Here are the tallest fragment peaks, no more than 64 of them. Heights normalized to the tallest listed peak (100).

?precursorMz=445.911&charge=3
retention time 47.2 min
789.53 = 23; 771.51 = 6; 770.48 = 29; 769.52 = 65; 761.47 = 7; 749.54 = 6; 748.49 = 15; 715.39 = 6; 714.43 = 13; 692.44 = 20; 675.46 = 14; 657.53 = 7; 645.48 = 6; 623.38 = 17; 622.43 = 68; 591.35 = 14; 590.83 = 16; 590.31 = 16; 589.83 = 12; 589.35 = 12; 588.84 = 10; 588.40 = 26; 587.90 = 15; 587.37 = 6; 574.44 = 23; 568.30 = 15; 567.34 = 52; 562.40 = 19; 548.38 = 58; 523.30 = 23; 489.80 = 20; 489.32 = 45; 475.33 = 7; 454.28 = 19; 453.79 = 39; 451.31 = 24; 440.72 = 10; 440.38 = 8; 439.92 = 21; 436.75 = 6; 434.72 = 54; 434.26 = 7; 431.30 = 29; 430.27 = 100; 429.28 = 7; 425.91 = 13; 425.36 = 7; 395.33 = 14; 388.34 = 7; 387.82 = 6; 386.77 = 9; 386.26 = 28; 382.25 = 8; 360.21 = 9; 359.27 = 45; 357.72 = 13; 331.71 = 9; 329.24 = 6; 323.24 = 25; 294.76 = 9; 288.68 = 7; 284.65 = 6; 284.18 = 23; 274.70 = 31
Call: [TMTpro]-SMVFHAPSR (98%)
Elemental formula: C53[13C]7H95N15[15N]2O15S
Calculated mass: 1334.7090 Da
Share of listed intensity explained: 46%
Observed mass: 1334.711 Da
Peptide ends: one end was not made by the enzyme
Labelled peaks: 284.18 [y5^2], 357.72 [y6^2], 359.27 [y3], 360.21 [y3+i], 430.27 [y4], 431.30 [y4+i], 453.79 [b5^2], 489.32 [b6^2], 523.30 [b2], 567.34 [y5], 568.30 [y5+i], 622.43 [b3], 623.38 [b3+i], 714.43 [y6], 715.39 [y6+i], 769.52 [b4], 770.48 [b4+i]

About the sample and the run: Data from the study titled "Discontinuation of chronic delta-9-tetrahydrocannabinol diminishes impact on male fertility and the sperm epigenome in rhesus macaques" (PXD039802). The sample originates from Macaca mulatta. Sample conditions: run type: fraction series; material: seminal fluid; mixed conditions: pre-THC, moderate THC, heavy THC and post-discontinuation samples plus pooled reference. The protein sample was treated with trypsin for digestion. Analysis was carried out on Orbitrap Fusion. Fragment tolerance: 0.5 m/z.